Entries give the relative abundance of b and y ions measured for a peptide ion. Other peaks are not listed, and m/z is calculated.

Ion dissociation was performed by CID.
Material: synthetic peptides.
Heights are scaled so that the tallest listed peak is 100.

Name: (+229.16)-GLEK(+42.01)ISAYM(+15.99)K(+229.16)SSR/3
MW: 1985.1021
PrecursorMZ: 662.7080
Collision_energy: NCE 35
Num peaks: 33
262.1510 5 y2
287.1917 13 b1
349.1830 11 y3
350.2156 32 b4 2+
353.7241 16 y4 2+
400.2757 19 b2
406.7576 14 b5 2+
427.2418 2 y5 2+
450.2736 13 b6 2+
485.7922 8 b7 2+
508.7735 2 y6 2+
529.3184 52 b3
544.2920 18 y7 2+
567.3239 3 b8 2+
587.8080 23 y8 2+
640.8416 100 b9 2+
644.3500 49 y9 2+
699.4238 75 b4
706.4409 7 y4
729.4028 60 y10 2+
793.9241 10 y11 2+
812.5079 39 b5
819.4705 22 b10 2+
850.4661 16 y12 2+
853.4763 7 y5
862.9865 12 b11 2+
899.5400 28 b6
906.5025 67 b12 2+
970.5771 32 b7
1016.5396 6 y6
1087.5768 4 y7
1133.6404 8 b8
1174.6088 4 y8

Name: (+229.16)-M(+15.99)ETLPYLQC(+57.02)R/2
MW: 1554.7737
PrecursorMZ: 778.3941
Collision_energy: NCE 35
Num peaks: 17
335.1496 4 y2
377.2056 8 b1
463.2082 6 y3
506.2482 14 b2
576.2922 8 y4
607.2959 15 b3
720.3799 46 b4
739.3556 7 y5
817.4327 1 b5
836.4083 100 y6
949.4924 27 y7
980.4960 13 b6
1050.5400 53 y8
1093.5801 13 b7
1179.5826 26 y9
1221.6387 10 b8
1381.6693 6 b9

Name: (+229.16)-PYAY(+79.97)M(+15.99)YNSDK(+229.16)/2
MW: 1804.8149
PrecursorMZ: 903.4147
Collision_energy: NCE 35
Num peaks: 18
376.2757 100 y1
490.2863 14 b2
491.3027 8 y2
561.3234 14 b3
578.3347 12 y3
692.3776 12 y4
740.3069 1 y9 2+
804.3531 14 b4
855.4410 23 y5
951.3885 5 b5
1002.4764 4 y6
1114.4518 7 b6
1228.4948 9 b7
1245.5060 7 y7
1315.5267 2 b8
1316.5431 12 y8
1430.5537 46 b9
1479.6064 2 y9

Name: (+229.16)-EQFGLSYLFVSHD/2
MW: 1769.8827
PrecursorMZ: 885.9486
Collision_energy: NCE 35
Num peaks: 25
271.1037 37 y2
358.1357 100 y3
359.2128 41 b1
457.2041 44 y4
484.2296 4 y8 2+
487.2714 26 b2
569.2824 11 y10 2+
604.2725 63 y5
634.3398 48 b3
642.8166 22 y11 2+
691.3613 52 b4
706.8459 15 y12 2+
717.3566 37 y6
804.4453 89 b5
819.4299 63 b12 2+
891.4774 26 b6
967.4520 15 y8
1054.5406 59 b7
1080.5360 7 y9
1137.5575 11 y10
1167.6248 93 b8
1284.6259 4 y11
1314.6931 52 b9
1413.7616 67 b10
1500.7936 22 b11

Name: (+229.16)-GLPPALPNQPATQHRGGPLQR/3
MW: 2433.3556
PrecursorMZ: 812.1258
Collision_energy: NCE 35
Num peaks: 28
287.1917 11 b1
400.2757 21 b2
460.7623 1 y8 2+
497.3285 2 b3
513.3143 1 y4
524.7916 1 y9 2+
570.3358 1 y5
610.8340 2 y11 2+
627.3573 6 y6
659.3604 5 y12 2+
665.4184 6 b5
723.3896 3 y13 2+
778.5024 18 b6
780.4111 38 y14 2+
783.4584 2 y7
828.9375 10 y15 2+
885.4796 1 y16 2+
904.5101 4 b15 2+
920.5173 3 y8
961.5316 2 b17 2+
969.5245 12 y18 2+
989.5981 2 b8
1010.0579 15 b18 2+
1018.0508 100 y19 2+
1066.6000 2 b19 2+
1074.5929 7 y20 2+
1117.6567 4 b9
1130.6293 15 b20 2+

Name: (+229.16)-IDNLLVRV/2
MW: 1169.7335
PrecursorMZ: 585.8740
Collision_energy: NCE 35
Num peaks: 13
274.1874 4 y2
343.2543 13 b1
357.2371 1 y6 2+
373.2558 3 y3
458.2812 100 b2
486.3398 5 y4
527.3345 40 b7 2+
599.4239 4 y5
685.4082 38 b4
713.4669 87 y6
798.4922 51 b5
828.4938 22 y7
897.5607 29 b6